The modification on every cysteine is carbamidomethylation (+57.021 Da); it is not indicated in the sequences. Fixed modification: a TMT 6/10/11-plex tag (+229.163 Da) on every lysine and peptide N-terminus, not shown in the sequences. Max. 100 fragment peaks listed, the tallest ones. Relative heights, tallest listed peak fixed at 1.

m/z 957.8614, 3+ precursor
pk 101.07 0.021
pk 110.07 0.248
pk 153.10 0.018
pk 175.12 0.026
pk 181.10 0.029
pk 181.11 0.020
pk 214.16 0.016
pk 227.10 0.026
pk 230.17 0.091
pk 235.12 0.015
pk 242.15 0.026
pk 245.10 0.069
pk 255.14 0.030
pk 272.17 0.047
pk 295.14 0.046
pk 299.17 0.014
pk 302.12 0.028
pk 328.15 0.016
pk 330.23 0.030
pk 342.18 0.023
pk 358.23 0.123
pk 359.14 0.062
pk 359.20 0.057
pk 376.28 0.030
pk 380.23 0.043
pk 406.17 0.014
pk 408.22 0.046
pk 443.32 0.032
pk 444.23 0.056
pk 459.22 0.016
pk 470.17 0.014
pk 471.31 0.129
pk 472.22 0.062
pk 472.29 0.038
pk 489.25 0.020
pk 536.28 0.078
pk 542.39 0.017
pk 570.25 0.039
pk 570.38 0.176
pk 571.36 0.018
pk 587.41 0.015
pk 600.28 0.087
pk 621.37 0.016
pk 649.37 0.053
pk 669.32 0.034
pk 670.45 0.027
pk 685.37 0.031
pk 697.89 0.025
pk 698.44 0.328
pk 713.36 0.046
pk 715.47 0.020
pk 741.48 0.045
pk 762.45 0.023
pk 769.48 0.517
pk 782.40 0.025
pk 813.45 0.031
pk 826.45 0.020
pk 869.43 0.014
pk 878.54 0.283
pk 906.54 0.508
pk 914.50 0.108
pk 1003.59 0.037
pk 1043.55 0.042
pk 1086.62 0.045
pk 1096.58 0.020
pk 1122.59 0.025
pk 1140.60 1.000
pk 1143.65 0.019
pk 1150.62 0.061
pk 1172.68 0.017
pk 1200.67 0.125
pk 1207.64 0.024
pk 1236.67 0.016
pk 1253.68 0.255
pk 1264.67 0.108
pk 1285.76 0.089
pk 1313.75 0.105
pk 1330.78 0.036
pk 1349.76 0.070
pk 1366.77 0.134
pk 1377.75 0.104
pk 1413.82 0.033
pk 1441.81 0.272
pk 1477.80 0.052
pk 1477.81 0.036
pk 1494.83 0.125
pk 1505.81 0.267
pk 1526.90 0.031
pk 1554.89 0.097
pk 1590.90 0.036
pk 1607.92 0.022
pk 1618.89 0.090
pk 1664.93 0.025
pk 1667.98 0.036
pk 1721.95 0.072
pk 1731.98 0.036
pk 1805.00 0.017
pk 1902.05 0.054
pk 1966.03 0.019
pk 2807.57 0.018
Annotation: imm Q (101.07) | imm H (110.07) | y1 (175.12) | int. IQ-CO (214.16) | int. PE (227.10) | intact tag (230.17) | int. HP (235.12) | int. IQ (242.15) | int. PM[+15.9949] (245.10) | y2-NH3 (255.14) | y2 (272.17) | int. VQA (299.17) | int. PM[+15.9949]G (302.12) | int. PET (328.15) | a1 (330.23) | y3-NH3 (342.18) | b1 (358.23) | int. PM[+15.9949]GG (359.14) | y3 (359.20) | a2 (443.32) | b2 (471.31) | int. PM[+15.9949]GGI (472.22) | y4 (472.29) | a3 (542.39) | int. PETNQ (570.25) | b3 (570.38) | y5 (571.36) | int. PM[+15.9949]GGIQ (600.28) | int. PETNQV (669.32) | a4 (670.45) | b4 (698.44) | a5 (741.48) | b5 (769.48) | y7 (813.45) | a6 (878.54) | b6 (906.54) | y8 (914.50) | b7 (1003.59) | y9 (1043.55) | b8-CH4SO (1086.62) | y10-H2O (1122.59) | y10 (1140.60) | b9-CH4SO (1143.65) | b8 (1150.62) | b10-CH4SO (1200.67) | b9 (1207.64) | a10 (1236.67) | y11 (1253.68) | b10 (1264.67) | b11-CH4SO (1313.75) | a11 (1349.76) | y12 (1366.77) | b11 (1377.75) | b12-CH4SO (1441.81) | y13-NH3 (1477.80) | a12 (1477.81) | y13 (1494.83) | b12 (1505.81) | b13-CH4SO (1554.89) | y14-NH3 (1590.90) | y14 (1607.92) | b13 (1618.89) | y15 (1664.93) | b14-CH4SO (1667.98) | y16 (1721.95) | b14 (1731.98) | y17-CH4SO (1805.00) | y18-CH4SO (1902.05) | y18 (1966.03)
Peptide call: QIVQAHPM[+15.9949]GGIQIIPETNQVISPR - very high, 99%
Modifications: oxidation on M8; Theoretical neutral mass: 2870.5639 Da; Mass error: -0.5 ppm; Bonds covered: 22 of 23; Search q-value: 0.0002; Precursor neutral mass: 2870.562 Da; Order not fixed by the main ion series: N18-Q19

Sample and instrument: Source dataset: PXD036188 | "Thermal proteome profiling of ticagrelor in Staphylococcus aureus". The sample analysed here came from Staphylococcus aureus. Sample conditions: tmt mix: ticagrelor doses and temperatures (2D thermal proteome profiling). Proteins were cut into peptides with trypsin. Tandem mass spectra were obtained on Q Exactive.